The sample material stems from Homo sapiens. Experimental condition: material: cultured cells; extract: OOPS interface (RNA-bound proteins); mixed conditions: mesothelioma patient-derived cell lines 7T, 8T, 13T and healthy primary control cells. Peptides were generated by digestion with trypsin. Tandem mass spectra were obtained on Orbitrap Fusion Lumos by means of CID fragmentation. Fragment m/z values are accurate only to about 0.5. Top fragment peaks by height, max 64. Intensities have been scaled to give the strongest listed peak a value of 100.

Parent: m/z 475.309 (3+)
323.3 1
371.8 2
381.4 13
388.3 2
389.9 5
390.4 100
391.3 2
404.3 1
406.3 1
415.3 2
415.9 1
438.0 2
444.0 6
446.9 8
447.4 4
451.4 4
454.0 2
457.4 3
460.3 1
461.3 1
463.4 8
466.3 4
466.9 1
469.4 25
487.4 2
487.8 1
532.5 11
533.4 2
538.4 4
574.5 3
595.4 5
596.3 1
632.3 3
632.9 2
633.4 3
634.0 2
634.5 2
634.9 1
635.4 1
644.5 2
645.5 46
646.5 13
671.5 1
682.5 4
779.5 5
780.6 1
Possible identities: {"VK[TMTpro]LPSGSK[TMTpro]": "99%"}
Molecular formula: C52[13C]14H116N12[15N]4O17 | Calculated monoisotopic mass: 1422.9055 Da | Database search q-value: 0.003 | Protein match: Large ribosomal subunit protein uL2 (RPL8, P62917) | Protein positions: 148-155
Fragment matches: 451.4 y1, 538.4 y2, 595.4 y3, 682.5 y4, 779.5 y5, 390.4 y5 2+, 446.9 y6 2+, 532.5 b2, 645.5 b3, 371.8 b4 2+, 415.3 b5 2+, 444.0 b6 2+, 381.4 y5-H2O 2+, 469.4 parent-H2O 3+, 533.4 b2 M+1, 596.3 y3 M+1, 646.5 b3 M+1, 780.6 y5 M+1